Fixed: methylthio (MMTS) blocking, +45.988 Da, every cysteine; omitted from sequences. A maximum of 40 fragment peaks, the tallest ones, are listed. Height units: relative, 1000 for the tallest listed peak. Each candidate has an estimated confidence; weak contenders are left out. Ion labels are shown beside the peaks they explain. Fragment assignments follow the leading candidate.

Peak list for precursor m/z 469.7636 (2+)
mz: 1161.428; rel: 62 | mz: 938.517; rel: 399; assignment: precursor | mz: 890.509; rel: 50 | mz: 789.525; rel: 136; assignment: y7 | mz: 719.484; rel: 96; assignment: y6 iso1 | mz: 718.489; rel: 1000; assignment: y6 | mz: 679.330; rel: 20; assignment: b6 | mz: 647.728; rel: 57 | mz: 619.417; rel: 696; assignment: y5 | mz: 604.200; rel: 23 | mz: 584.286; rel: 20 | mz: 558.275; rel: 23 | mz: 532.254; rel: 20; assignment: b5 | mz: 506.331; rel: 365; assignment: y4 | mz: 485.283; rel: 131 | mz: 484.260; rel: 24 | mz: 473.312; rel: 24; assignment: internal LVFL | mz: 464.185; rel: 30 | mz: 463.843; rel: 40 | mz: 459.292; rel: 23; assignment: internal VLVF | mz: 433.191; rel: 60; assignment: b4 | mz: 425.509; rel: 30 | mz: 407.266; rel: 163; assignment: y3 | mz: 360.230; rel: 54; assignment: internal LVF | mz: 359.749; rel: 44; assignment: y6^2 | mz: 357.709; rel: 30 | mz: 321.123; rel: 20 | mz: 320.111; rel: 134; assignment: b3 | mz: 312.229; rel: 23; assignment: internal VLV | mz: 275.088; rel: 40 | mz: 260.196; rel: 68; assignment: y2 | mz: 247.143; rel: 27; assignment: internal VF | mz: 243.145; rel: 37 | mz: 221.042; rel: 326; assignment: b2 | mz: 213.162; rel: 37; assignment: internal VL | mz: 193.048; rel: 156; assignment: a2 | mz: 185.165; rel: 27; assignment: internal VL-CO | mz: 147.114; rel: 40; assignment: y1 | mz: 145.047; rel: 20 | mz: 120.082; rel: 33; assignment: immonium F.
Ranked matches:
- CAVLVFLK (prob. 99%)
PTMs: only the fixed ones
Error: -0.3 ppm
Share of listed intensity explained: 86%
Cleavages seen: 7 of 7
Protein match: Ubiquitin carboxyl-terminal hydrolase, putative (Tb09.160.4020, Q38F03)
Organism: Trypanosoma brucei

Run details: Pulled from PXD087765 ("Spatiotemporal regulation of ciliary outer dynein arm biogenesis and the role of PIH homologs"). Species of origin: Trypanosoma brucei. Conditions of this sample: genotype: PIH1D1 RNAi knockdown. The peptides result from digestion with trypsin. The instrument used was TripleTOF 5600.